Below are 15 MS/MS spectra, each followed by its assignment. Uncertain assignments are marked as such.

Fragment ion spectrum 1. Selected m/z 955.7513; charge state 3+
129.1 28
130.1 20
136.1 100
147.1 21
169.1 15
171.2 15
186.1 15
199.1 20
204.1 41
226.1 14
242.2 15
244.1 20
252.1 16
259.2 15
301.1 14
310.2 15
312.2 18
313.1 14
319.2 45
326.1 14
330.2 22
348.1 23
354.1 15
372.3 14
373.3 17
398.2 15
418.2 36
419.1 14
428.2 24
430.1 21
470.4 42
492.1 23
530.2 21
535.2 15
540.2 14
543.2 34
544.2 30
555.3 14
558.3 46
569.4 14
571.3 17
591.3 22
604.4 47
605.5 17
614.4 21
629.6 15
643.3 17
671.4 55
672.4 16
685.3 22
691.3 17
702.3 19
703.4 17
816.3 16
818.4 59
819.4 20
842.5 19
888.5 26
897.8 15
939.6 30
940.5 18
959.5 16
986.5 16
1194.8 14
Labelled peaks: 818.4 is b7 | 671.4 is b6 | 604.4 is y6 | 558.3 is b5 | 319.2 is y3 | 204.1 is y2 | 418.2 is y4 | 129.1 is y1-H2O | 888.5 is y9 | 147.1 is y1 | 819.4 is b7 M+1 | 605.5 is y6 M+1 | 643.3 is a6 | 672.4 is b6 M+1 | 986.5 is b9 | 959.5 is y10 | 629.6 is b12-H3PO4++ | 259.2 is y5++ | 169.1 is b2-H2O | 186.1 is y2-H2O | 419.1 is y4 M+1 | 540.2 is b5-H2O
Peptide call: DASFHIFPATS[+79.9663]TAESS[+79.9663]PAANVSVVDGK [20%]; DASFHIFPAT[+79.9663]STAESS[+79.9663]PAANVSVVDGK [20%]; DASFHIFPATSTAES[+79.9663]S[+79.9663]PAANVSVVDGK [15%]; DASFHIFPATST[+79.9663]AESS[+79.9663]PAANVSVVDGK [10%]; anything else [35%]
Measured neutral mass: 2864.232 Da

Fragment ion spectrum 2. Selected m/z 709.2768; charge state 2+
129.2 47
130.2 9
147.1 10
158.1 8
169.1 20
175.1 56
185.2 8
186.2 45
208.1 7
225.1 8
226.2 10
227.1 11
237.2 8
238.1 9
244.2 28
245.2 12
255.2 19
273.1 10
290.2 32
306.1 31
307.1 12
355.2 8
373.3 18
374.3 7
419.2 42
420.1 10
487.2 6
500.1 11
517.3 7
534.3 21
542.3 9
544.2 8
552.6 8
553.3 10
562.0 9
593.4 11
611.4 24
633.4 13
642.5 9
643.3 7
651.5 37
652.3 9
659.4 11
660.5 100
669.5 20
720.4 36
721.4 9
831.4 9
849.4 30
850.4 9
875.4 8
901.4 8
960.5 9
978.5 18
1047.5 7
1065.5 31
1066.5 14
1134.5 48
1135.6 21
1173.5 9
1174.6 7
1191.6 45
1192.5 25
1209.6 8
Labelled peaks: 660.5 is precursor-H3PO4++ | 175.1 is y1 | 1134.5 is y10-H3PO4 | 186.2 is b2 | 1191.6 is y11-H3PO4 | 419.2 is y3 | 720.4 is y6 | 290.2 is y2 | 1065.5 is y9 | 849.4 is y7 | 1192.5 is y11-H3PO4 M+1 | 1135.6 is y10-H3PO4 M+1 | 534.3 is y4 | 169.1 is b2-NH3 | 255.2 is b3-H3PO4 | 978.5 is y8 | 1066.5 is y9 M+1 | 633.4 is y5 | 420.1 is y3 M+1 | 831.4 is y7-H2O | 721.4 is y6 M+1 | 850.4 is y7 M+1 | 960.5 is y8-H2O | 901.4 is b9-H3PO4 | 517.3 is y4-NH3 | 1047.5 is y9-H2O
Peptide call: KGS[+79.9663]SEESVDEDR [75%]; KGSS[+79.9663]EESVDEDR [25%]
Protein: Ankyrin-2 (Ank2, Q8C8R3) | Measured neutral mass: 1416.539 Da

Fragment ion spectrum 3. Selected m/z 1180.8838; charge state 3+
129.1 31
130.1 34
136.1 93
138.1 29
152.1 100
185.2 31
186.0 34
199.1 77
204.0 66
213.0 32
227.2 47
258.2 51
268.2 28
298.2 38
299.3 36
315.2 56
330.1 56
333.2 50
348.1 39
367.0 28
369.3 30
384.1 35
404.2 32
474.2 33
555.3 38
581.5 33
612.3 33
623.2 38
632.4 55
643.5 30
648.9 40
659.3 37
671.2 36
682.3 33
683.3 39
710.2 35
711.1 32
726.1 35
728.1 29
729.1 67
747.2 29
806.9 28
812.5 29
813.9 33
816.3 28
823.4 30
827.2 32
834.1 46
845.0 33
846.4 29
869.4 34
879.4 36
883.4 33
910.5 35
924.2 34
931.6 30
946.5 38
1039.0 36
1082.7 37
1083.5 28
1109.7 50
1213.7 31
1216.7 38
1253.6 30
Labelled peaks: none made
Peptide call: unidentified
Measured neutral mass: 3539.630 Da

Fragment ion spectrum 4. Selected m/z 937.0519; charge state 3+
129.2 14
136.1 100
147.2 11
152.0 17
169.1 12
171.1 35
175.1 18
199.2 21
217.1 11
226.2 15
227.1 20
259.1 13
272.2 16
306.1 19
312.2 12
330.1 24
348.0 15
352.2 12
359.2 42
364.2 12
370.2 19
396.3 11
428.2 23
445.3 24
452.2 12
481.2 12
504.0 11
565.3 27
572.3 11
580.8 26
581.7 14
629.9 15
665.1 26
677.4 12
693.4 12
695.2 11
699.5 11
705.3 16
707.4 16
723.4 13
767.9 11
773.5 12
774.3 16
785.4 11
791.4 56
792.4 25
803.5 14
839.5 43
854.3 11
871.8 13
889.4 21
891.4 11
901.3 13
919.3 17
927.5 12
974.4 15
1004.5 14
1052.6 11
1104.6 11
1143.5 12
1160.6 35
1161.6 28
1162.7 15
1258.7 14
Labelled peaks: 791.4 is y7-H3PO4 or b9-H3PO4 | 359.2 is y3 | 171.1 is a2 | 1160.6 is y11-H3PO4 | 565.3 is y5-H3PO4 | 445.3 is y7++ or b9++ | 428.2 is y4-H3PO4 | 199.2 is b2 | 889.4 is y7 or b9 | 370.2 is b4 | 175.1 is y1 | 919.3 is y8-H3PO4 | 705.3 is b7 | 774.3 is y6-H2O or a8 | 629.9 is y11++ | 1004.5 is y18++ | 1258.7 is y11 | 352.2 is b4-H2O | 1143.5 is y10-H2O | 677.4 is a7 | 1104.6 is y9 | 785.4 is b8-NH3
Peptide call: VVNGPAS[+79.9663]PSESTSEEPGSQPEHS[+79.9663]PSR [75%]; VVNGPASPS[+79.9663]ESTSEEPGSQPEHS[+79.9663]PSR [5%]; VVNGPASPSES[+79.9663]TSEEPGSQPEHS[+79.9663]PSR [5%]
Protein: Kinase non-catalytic C-lobe domain-containing protein 1 (Kndc1, Q0KK55) | Measured neutral mass: 2808.134 Da

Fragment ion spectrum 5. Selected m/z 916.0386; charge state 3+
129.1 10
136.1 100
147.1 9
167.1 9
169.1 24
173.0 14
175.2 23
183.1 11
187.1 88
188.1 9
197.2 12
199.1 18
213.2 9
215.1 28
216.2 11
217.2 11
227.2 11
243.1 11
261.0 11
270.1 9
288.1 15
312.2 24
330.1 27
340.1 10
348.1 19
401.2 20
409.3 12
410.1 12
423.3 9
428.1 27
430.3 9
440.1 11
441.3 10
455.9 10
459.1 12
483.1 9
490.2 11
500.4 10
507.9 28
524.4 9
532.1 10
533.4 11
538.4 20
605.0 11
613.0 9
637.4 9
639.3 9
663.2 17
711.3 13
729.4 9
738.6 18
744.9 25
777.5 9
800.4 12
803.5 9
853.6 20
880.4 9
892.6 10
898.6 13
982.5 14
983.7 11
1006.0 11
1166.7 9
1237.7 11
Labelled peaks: 187.1 is a2 | 215.1 is b2 | 175.2 is y1 | 853.6 is y7 | 401.2 is y3 | 538.4 is y4 | 738.6 is y6 | 288.1 is y2 | 982.5 is y8 | 898.6 is b16-H3PO4++ | 197.2 is b2-H2O | 1237.7 is b22-H3PO4++ or y11-H3PO4 | 983.7 is y8 M+1 | 637.4 is b6-H2O | 1166.7 is y10-H3PO4 | 423.3 is b4-H2O
Peptide call: TLEPVDT[+79.9663]EEDSDAS[+79.9663]DEDSLHLLR [55%]; TLEPVDTEEDS[+79.9663]DAS[+79.9663]DEDSLHLLR [30%]; TLEPVDT[+79.9663]EEDS[+79.9663]DASDEDSLHLLR [5%]
Protein: Periodic tryptophan protein 2 homolog (Pwp2, Q8BU03) | Measured neutral mass: 2745.094 Da

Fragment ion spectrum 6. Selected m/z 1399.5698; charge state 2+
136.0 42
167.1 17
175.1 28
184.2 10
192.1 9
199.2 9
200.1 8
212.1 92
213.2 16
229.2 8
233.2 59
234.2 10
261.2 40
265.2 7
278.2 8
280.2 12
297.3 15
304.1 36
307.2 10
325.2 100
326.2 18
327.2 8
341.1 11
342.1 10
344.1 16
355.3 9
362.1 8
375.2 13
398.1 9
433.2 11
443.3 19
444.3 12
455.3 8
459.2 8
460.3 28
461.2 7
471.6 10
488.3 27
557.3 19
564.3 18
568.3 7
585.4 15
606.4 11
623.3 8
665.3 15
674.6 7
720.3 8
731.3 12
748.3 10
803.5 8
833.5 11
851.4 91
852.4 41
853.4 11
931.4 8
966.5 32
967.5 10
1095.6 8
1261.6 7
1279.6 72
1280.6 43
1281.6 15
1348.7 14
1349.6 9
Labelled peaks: 851.4 is y6 | 1279.6 is y10 | 1280.6 is y10 M+1 | 852.4 is y6 M+1 | 304.1 is y2 | 966.5 is y7 | 175.1 is y1 | 564.3 is y4 | 344.1 is b3-H2O | 665.3 is y5 | 1348.7 is y11-H3PO4 | 433.2 is y3 | 967.5 is y7 M+1 | 1349.6 is y11-H3PO4 M+1 | 1095.6 is y8 | 362.1 is b3 | 1261.6 is y10-H2O | 674.6 is y11-H3PO4++ | 265.2 is b2
Peptide call: YTPYPNLYPDQS[+79.9663]PSEDWTMEER [95%]
Error: -0.2 ppm | Protein: H(+)/Cl(-) exchange transporter 6 (Clcn6, O35454) | Measured neutral mass: 2797.125 Da

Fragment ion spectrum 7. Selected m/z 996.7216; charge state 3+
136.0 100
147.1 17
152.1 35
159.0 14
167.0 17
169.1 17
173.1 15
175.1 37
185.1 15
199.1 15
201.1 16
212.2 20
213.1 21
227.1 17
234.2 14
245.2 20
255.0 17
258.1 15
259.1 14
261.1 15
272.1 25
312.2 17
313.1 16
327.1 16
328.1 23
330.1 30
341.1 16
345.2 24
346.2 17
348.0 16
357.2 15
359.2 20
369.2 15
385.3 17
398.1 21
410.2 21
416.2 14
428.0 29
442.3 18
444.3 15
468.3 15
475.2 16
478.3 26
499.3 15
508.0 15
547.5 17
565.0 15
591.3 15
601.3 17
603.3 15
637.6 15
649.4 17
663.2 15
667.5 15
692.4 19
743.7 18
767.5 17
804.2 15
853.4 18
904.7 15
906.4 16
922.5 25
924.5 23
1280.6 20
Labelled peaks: none made
Peptide call: unknown
Measured neutral mass: 2987.143 Da

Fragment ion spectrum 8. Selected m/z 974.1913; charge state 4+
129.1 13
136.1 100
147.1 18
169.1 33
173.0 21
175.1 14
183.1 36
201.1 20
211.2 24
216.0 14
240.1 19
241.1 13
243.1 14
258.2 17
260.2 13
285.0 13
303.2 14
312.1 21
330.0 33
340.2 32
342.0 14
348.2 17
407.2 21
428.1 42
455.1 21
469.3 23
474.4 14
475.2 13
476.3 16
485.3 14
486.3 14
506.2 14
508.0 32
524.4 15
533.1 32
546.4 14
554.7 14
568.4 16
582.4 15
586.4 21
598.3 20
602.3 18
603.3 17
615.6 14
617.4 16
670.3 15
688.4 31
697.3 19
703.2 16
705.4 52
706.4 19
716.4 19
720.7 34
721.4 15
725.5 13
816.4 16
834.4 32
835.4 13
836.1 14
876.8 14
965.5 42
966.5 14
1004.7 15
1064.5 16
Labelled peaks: none made
Peptide call: unassigned
Measured neutral mass: 3892.736 Da

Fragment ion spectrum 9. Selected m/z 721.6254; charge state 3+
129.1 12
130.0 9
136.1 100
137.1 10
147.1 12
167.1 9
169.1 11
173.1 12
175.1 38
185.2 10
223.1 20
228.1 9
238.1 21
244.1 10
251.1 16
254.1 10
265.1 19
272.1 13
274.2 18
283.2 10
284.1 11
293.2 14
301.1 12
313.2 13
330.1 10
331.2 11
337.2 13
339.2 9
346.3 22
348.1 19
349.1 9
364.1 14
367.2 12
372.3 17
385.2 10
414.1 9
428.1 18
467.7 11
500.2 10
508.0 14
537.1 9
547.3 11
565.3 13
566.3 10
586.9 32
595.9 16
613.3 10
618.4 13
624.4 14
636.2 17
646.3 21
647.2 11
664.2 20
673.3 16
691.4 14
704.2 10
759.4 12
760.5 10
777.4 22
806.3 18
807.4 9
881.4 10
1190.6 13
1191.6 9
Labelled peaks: 136.1 is Imm-Y | 175.1 is y1 | 777.4 is b6 | 664.2 is b5 | 265.1 is a2 | 364.1 is b3 | 293.2 is b2 | 565.3 is y5-H3PO4 | 331.2 is y3-H3PO4 | 244.1 is y2-H3PO4
Peptide call: EYAYHIPSSLDGS[+79.9663]PHSS[+79.9663]R [35%]; EYAYHIPSS[+79.9663]LDGSPHSS[+79.9663]R [20%]; EYAYHIPS[+79.9663]SLDGSPHSS[+79.9663]R [10%]; EYAYHIPSS[+79.9663]LDGS[+79.9663]PHSSR [10%]; anything else [25%]
Measured neutral mass: 2161.854 Da

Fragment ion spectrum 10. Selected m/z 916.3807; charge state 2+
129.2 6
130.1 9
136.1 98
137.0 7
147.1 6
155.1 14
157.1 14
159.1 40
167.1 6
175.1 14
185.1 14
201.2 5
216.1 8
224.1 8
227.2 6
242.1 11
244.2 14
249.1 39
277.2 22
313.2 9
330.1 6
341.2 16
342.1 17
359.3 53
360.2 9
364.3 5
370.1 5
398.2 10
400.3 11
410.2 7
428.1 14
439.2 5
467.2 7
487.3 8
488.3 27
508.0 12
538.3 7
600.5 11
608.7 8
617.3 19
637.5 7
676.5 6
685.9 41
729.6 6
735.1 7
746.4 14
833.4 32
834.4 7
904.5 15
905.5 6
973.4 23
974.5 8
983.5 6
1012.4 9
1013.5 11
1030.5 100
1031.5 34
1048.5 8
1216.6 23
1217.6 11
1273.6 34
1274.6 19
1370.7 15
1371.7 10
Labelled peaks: 1030.5 is y10-H3PO4 | 359.3 is y3 | 685.9 is y13-H3PO4++ | 159.1 is Imm-W | 249.1 is a2 | 1273.6 is y12-H3PO4 | 1031.5 is y10-H3PO4 M+1 | 833.4 is y7 | 488.3 is y4 | 1216.6 is y11-H3PO4 | 973.4 is y9-H3PO4 | 277.2 is b2 | 1274.6 is y12-H3PO4 M+1 | 617.3 is y5 | 341.2 is y3-H2O | 904.5 is y8 | 1370.7 is y13-H3PO4 | 746.4 is y6 | 175.1 is y1 | 157.1 is y1-H2O | 244.2 is y2-H2O | 1217.6 is y11-H3PO4 M+1 | 360.2 is y3 M+1 | 974.5 is y9-H3PO4 M+1 | 608.7 is y11-H3PO4++ | 487.3 is y9-H3PO4++ | 735.1 is y13++ | 834.4 is y7 M+1 | 637.5 is y12-H3PO4++ | 905.5 is y8 M+1 | 676.5 is a6 | 729.6 is y14-H3PO4++ | 364.3 is b3
Peptide call: YLSPGWGS[+79.9663]ASEEEPSR [95%]
Error: +0.4 ppm | Protein: La-related protein 6 (Larp6, Q8BN59) | Measured neutral mass: 1830.747 Da

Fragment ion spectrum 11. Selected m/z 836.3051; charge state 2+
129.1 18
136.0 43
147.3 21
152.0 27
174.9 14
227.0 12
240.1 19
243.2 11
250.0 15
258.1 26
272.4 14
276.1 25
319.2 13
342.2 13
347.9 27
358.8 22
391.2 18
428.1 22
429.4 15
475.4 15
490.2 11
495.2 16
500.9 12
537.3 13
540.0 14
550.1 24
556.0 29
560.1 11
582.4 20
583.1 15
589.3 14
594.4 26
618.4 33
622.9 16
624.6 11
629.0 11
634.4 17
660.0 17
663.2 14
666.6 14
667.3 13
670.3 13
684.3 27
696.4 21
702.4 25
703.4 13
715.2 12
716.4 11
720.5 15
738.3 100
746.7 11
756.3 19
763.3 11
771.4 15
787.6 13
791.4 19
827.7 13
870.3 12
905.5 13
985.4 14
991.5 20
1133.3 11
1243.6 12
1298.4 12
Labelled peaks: 258.1 is y2-H2O | 276.1 is y2 | 428.1 is b4-H2O | 147.3 is y1 | 991.5 is y9-H3PO4 | 391.2 is y3 | 129.1 is y1-H2O | 583.1 is b5 | 985.4 is b9 | 589.3 is y5-H3PO4 | 342.2 is b3-NH3 | 670.3 is b6 | 787.6 is precursor-H3PO4++ | 1298.4 is b12-H3PO4 | 227.0 is b2-NH3 | 870.3 is b8
Peptide call: KDDSHSAEDS[+79.9663]EDEK [99%]
Error: +0.7 ppm | Protein: Nuclear ubiquitous casein and cyclin-dependent kinase substrate 1 (Nucks1, Q80XU3) | Measured neutral mass: 1670.596 Da

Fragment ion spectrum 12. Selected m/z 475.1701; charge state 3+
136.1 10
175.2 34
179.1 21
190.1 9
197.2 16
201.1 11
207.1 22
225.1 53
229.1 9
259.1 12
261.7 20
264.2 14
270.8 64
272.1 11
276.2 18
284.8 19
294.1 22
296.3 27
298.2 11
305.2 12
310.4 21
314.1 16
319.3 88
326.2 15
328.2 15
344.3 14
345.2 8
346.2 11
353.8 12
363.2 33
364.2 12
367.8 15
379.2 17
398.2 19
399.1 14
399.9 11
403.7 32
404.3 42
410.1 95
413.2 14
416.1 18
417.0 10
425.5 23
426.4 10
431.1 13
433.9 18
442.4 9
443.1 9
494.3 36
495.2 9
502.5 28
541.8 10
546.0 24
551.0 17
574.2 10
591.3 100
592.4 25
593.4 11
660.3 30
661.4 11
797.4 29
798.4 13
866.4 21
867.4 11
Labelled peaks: 591.3 is y5 | 494.3 is y4 | 175.2 is y1 | 363.2 is y3 | 797.4 is y7-H3PO4 | 296.3 is y5++ | 592.4 is y5 M+1 | 207.1 is b2-H3PO4 | 284.8 is b5-H3PO4++ | 276.2 is y2 | 798.4 is y7-H3PO4 M+1 | 431.1 is b4-H3PO4 | 305.2 is b2 | 346.2 is y3-NH3 | 495.2 is y4 M+1
Peptide call: HS[+79.9663]HSHS[+79.9663]PMSTR [50%]; HSHS[+79.9663]HS[+79.9663]PMSTR [50%]
Protein: Transformer-2 protein homolog beta (Tra2b, P62996) | Measured neutral mass: 1422.488 Da

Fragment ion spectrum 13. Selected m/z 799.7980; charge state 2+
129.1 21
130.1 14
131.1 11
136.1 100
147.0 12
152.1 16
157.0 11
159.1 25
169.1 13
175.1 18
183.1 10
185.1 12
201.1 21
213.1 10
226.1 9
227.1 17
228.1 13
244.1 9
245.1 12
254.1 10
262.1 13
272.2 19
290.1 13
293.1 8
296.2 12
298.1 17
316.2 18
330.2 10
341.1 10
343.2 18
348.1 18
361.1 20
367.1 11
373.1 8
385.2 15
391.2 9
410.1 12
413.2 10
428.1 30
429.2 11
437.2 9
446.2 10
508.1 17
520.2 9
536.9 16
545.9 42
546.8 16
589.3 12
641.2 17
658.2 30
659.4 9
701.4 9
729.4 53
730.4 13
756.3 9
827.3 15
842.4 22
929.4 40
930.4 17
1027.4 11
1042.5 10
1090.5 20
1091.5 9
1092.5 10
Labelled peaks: 159.1 is b2 | 129.1 is y1-H2O | 361.1 is b4 | 343.2 is b4-H2O | 641.2 is b6 | 827.3 is y7-H2O | 262.1 is y2 | 147.0 is y1 | 589.3 is y5-H3PO4 | 1027.4 is y9-H3PO4 | 446.2 is a5 | 520.2 is y4 | 756.3 is y6-H2O | 244.1 is y2-H2O | 391.2 is y3 | 373.1 is y3-H2O
Peptide call: ASSDLS[+79.9663]IASS[+79.9663]EEDK [60%]; ASSDLS[+79.9663]IAS[+79.9663]SEEDK [25%]; ASSDLSIAS[+79.9663]S[+79.9663]EEDK [10%]
Protein: STE20-like serine/threonine-protein kinase (Slk, O54988) | Measured neutral mass: 1597.581 Da

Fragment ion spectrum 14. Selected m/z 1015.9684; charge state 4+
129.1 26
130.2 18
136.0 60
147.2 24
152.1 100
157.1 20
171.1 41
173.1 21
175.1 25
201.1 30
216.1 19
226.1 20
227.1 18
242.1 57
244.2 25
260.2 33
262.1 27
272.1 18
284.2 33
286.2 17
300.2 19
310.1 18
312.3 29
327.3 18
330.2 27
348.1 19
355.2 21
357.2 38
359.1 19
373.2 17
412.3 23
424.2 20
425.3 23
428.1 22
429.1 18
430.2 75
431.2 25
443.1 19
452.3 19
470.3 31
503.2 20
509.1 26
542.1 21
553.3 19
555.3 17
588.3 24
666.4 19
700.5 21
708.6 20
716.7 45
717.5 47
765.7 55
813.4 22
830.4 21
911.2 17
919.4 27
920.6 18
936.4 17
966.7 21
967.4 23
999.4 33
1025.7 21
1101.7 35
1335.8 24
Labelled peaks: none made
Peptide call: unidentified
Measured neutral mass: 4059.844 Da

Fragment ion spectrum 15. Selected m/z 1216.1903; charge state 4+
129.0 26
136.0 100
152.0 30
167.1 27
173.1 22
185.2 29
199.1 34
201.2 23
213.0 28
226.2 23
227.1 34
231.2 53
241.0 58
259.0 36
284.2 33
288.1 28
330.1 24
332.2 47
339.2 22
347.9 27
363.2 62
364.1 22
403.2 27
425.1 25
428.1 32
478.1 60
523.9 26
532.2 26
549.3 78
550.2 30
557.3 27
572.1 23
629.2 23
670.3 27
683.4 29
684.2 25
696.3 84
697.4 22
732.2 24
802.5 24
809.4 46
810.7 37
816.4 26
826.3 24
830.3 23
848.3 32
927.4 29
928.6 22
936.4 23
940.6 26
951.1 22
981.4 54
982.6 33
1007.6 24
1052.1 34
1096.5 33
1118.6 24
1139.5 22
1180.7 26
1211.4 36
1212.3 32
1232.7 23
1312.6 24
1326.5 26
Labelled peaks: none made
Peptide call: unassigned
Measured neutral mass: 4860.732 Da

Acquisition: Species sampled: Mus musculus. Instrument | Orbitrap Fusion Lumos. Expect fragment mass errors of up to 0.5 m/z.